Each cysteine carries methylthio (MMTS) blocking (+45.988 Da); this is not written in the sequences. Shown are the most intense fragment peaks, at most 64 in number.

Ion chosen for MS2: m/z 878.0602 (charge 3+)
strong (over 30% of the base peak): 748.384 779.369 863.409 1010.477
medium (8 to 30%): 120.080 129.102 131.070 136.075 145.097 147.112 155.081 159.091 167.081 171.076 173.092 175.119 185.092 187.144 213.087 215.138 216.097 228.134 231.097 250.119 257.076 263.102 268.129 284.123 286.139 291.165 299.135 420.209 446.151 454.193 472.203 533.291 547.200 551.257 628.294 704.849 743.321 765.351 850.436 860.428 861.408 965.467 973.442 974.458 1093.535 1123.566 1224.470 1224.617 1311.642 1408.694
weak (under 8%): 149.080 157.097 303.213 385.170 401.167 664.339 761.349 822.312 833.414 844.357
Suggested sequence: ATETSSTTTNDDPSTLFDSQLEGSK
Posterior probability: 0.99
Mods: none | Calculated mass: 2631.1671 Da | Share of listed intensity explained: 63% | Cleavages seen: 12 of 24 | Observed mass: 2631.159 Da | Peptide ends: one end was not made by the enzyme
Peak assignments: 147.112 = y1, 291.165 = y3, 420.209 = y4, 533.291 = y5, 748.384 = y7, 863.409 = y8, 1010.477 = y9, 1123.566 = y10, 1224.617 = y11, 1311.642 = y12, 1408.694 = y13, 704.849 = y13 2+, 173.092 = b2, 129.102 = y1-H2O, 155.081 = b2-H2O, 284.123 = b3-H2O, 385.170 = b4-H2O, 472.203 = b5-H2O, 145.097 = a2, 157.097 = int. PS-CO, 167.081 = int. PS-H2O, 185.092 = int. PS, 187.144 = int. TL-CO, 213.087 = int. DP, 215.138 = int. TL, 216.097 = int. TN, 231.097 = int. TE, 263.102 = int. FD, 268.129 = int. PST-H2O, 286.139 = int. PST, 401.167 = int. DPST, 446.151 = int. TNDD, 120.080 = immonium F

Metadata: Species of origin: Marchantia polymorpha. Protein digestion was performed with trypsin. Fragmentation: HCD; instrument: Orbitrap Exploris 480.